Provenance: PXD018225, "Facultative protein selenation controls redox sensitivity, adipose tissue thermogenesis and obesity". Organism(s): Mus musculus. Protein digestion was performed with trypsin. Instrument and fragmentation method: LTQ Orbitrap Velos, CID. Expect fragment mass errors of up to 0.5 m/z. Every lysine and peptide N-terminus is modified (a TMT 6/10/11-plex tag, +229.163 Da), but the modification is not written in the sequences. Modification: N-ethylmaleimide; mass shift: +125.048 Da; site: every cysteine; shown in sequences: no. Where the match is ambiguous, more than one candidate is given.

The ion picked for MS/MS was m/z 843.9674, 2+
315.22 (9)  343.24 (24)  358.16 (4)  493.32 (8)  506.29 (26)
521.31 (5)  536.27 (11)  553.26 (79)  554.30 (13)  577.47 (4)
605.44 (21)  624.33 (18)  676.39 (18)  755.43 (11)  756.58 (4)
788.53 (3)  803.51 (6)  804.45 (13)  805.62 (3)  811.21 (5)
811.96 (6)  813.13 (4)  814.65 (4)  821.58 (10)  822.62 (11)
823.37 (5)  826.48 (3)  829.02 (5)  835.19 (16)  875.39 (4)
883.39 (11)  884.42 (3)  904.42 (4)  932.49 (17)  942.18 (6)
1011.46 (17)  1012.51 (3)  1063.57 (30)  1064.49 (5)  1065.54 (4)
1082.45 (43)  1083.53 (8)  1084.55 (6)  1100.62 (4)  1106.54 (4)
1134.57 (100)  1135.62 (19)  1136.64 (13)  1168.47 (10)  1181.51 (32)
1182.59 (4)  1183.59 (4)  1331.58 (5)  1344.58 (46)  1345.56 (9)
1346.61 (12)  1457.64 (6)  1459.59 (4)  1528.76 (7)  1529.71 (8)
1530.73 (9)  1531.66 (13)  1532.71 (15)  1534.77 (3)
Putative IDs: {"LYVAQQMAPPSPR": "99%"}
Modifications: only the fixed ones
Monoisotopic mass: 1685.9126 Da
Error: +4.5 ppm
Organism: Mus musculus
Neutral mass: 1685.920 Da
Peak labels: a1+ 315.22, b1+ 343.24, b2+ 506.29, y5-NH3+ 536.27, y5+ 553.26, y5+ isotope 554.30, a3+ 577.47, b3+ 605.44, y6+ 624.33, b4+ 676.39, y7+ 755.43, y7+ isotope 756.58, b5+ 804.45, b5+ isotope 805.62, p-H2O++ 835.19, y8+ 883.39, y8+ isotope 884.42, a6+ 904.42, b6+ 932.49, y9+ 1011.46, y9+ isotope 1012.51, b7+ 1063.57, y10+ 1082.45, y10+ isotope 1083.53, a8+ 1106.54, b8+ 1134.57, b8+ isotope 1135.62, y11+ 1181.51, y11+ isotope 1182.59, y12+ 1344.58, y12+ isotope 1345.56